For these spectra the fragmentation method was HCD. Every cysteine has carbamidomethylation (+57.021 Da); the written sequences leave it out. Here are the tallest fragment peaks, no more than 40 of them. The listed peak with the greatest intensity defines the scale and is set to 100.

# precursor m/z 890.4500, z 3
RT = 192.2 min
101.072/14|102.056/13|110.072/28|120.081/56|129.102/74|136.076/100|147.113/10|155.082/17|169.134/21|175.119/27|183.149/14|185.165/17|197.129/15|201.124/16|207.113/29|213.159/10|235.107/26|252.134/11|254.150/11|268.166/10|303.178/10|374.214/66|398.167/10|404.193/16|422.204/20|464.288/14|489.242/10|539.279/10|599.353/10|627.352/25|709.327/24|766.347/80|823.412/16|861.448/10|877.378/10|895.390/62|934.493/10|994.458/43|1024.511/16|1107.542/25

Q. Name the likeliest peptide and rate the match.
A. AYYPVGPIYPPGSTVLVEGGYDAGAR [99%]

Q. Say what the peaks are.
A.
102.056: imm(E)
136.076: imm(Y)
155.082: int GP
169.134: int PV-CO
175.119: y1
185.165: int VL-CO
197.129: int PV
201.124: int TV
207.113: a2
213.159: int VL
235.107: b2
252.134: int PPG
254.150: int PVG
268.166: int GPI
303.178: y3
374.214: y4
398.167: b3
464.288: int PVGPI
489.242: y5
539.279: int PPGSTV
627.352: int PVGPIY
709.327: y7
766.347: y8
823.412: y17^2
861.448: b8
877.378: y9-H2O
895.390: y9
994.458: y10
1024.511: b9
1107.542: y11